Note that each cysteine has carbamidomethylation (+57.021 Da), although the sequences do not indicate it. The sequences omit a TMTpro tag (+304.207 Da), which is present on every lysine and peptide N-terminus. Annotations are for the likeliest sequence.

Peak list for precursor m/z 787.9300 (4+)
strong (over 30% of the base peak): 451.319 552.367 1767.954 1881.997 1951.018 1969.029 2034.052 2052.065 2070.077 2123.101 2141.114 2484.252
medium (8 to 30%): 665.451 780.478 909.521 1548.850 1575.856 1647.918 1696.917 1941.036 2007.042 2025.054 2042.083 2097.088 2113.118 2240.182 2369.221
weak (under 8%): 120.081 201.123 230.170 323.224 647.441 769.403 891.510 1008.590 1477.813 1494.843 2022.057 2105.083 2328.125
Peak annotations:
y(1): 451.319
y(2): 552.367
y(3): 665.451
y(4): 780.478
y(5): 909.521
y(6): 1008.590
b(7): 1494.843
b(9): 1696.917
b(10): 1767.954
b(11): 1881.997
b(12): 1969.029
b(13): 2070.077
b(14): 2141.114
b(15): 2240.182
b(16): 2369.221
b(17): 2484.252
y(3)-H2O: 647.441
y(5)-H2O: 891.510
b(7)-NH3: 1477.813
b(12)-H2O: 1951.018
b(13)-H2O: 2052.065
b(14)-H2O: 2123.101
a(12): 1941.036
a(13): 2042.083
a(14): 2113.118
Peptide: EKDRVEEMAANSTAVEDITK 99%
Mods: only the fixed ones
Formula: C115[13C]21H229N29[15N]6O46S
Theoretical neutral mass: 3147.6903 Da
Error: +0.2 ppm
Cleavages seen: 12 of 19
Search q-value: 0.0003
Protein: A-kinase anchor protein 12 (Akap12, Q5QD51)
Observed mass: 3147.691 Da
Order not fixed by the main ion series: E1-E7, M8-A9

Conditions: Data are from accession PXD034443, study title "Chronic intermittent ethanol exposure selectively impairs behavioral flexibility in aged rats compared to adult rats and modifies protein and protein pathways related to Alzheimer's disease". Sample origin: Rattus norvegicus. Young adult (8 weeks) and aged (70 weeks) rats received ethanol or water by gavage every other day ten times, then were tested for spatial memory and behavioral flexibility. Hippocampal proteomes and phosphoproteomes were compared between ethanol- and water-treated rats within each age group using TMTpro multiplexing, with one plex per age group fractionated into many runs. Sample details: material: hippocampus; time: young adult (8 weeks old at start); tmt mix: ethanol gavage and water gavage rats; fraction: 18. The enzyme used for digestion was trypsin. Mass spectrometer: Q Exactive HF.